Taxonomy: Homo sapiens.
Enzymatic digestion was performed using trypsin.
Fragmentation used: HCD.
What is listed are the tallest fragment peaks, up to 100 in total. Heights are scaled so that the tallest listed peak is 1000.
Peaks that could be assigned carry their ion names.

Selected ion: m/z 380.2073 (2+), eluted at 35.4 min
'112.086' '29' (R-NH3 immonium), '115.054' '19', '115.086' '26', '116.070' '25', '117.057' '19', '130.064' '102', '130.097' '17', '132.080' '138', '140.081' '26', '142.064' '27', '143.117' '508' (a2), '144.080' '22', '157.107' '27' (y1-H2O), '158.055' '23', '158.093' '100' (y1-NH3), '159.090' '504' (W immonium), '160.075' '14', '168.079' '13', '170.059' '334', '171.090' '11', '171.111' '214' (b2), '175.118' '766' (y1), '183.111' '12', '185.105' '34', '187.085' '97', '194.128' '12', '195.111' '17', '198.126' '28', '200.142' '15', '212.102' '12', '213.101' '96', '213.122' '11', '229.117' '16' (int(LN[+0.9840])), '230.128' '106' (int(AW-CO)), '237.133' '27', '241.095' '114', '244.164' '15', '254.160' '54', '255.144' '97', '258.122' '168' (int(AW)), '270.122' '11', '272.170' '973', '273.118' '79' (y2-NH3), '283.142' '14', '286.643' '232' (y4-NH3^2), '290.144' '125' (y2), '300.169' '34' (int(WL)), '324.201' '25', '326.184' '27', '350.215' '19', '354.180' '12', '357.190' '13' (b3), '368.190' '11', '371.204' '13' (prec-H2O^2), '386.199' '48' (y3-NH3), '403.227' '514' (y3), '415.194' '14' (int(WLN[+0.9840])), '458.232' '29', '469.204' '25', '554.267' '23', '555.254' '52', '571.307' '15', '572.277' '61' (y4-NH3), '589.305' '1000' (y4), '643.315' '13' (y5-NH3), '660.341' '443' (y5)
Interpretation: VAWLN[+0.9840]R (prob. 0.99)
Calculated mass: 758.4075 Da
Share of listed intensity explained: 65%
Cleavages seen: 5 of 5
Observed mass: 758.400 Da
Residues the ladder does not order: none